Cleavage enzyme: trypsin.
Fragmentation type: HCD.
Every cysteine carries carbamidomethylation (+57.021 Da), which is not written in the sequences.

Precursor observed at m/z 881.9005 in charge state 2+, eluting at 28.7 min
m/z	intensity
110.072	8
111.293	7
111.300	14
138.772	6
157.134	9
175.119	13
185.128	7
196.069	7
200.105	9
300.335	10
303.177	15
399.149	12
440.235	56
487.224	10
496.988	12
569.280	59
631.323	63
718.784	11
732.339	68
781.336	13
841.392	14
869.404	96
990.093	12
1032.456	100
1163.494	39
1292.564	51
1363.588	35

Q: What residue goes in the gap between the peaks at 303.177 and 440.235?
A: That is a gap of 137.058, so it matches histidine (H) (residue mass 137.059).

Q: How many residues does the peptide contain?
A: It has 14 residues.

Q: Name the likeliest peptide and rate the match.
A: LAQSAEMYHYQ[Deamidated]HQR (0.99)

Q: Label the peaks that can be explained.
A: 1032.456 y7; 869.404 y6; 732.339 y5; 569.280 y4; 440.235 y3; 1292.564 y9; 1163.494 y8; 1363.588 y10; 303.177 y2; 175.119 y1; 781.336 y12-NH3²⁺; 157.134 a2; 200.105 int AQ; 110.072 immonium H; 185.128 b2

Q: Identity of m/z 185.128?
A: The ion b2 gives the peak at m/z 185.128; it corresponds to the first 2 residues (LA), charge 1+.

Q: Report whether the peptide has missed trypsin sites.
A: Zero.

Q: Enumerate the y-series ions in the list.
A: y1, y2, y3, y4, y5, y6, y7, y8, y9 and y10.

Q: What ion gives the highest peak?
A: At m/z 1032.456: y7, corresponding to the last 7 residues (YHYQHQR), charge 1+.